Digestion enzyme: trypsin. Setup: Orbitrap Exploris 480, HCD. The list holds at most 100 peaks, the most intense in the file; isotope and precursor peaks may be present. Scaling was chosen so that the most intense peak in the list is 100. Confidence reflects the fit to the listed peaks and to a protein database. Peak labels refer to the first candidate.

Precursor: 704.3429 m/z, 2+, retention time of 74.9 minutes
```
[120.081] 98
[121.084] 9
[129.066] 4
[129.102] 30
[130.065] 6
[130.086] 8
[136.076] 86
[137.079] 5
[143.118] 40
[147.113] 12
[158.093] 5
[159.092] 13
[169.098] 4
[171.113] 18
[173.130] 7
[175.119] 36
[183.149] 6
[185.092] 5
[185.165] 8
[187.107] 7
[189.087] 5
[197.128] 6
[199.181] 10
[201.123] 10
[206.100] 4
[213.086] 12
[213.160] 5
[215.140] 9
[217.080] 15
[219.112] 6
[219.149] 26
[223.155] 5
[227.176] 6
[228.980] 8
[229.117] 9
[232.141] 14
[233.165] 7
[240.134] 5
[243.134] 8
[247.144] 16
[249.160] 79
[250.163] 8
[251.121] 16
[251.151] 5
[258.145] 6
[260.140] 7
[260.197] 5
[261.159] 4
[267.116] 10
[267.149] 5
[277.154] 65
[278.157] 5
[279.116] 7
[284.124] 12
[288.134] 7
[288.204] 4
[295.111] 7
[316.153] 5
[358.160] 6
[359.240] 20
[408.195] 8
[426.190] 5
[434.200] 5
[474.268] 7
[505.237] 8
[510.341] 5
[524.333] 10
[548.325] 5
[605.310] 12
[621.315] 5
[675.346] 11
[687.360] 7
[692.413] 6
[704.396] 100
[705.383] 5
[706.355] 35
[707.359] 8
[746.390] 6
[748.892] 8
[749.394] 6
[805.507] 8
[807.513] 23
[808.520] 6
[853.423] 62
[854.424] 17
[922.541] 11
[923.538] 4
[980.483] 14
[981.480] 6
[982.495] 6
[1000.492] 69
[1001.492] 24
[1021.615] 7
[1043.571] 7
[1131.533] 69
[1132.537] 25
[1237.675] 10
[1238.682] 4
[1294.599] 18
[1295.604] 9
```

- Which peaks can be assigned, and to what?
  175.12: y(1) +R; 288.20: y(2) +L; 359.24: y(3) +A; 474.27: y(4) +D; 605.31: y(5) +M; 706.36: y(6) +T; 853.42: y(7) +F; 1000.49: y(8) +F; 1131.53: y(9) +M; 1294.60: y(10) +Y; 277.15: b(2) +IY; 408.20: b(3) +M; 158.09: y(1)-NH3; 249.16: a(2); 251.12: internal MF-CO; 267.12: internal YM-CO; 279.12: internal MF; 295.11: internal YM; 120.08: F immonium; 136.08: Y immonium; 121.08: F immonium+i; 137.08: Y immonium+i; 250.16: a(2)+i; 278.16: b(2)+i; 707.36: y(6)+i; 854.42: y(7)+i; 1001.49: y(8)+i; 1132.54: y(9)+i; 1295.60: y(10)+i

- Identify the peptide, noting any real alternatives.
  IYMFFTMDALR (very strong)

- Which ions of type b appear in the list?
  b2 and b3.

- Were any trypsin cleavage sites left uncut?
  Missed sites: 0.

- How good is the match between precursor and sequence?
  Since the calculated m/z is 704.3436, the error works out to -1.0 ppm.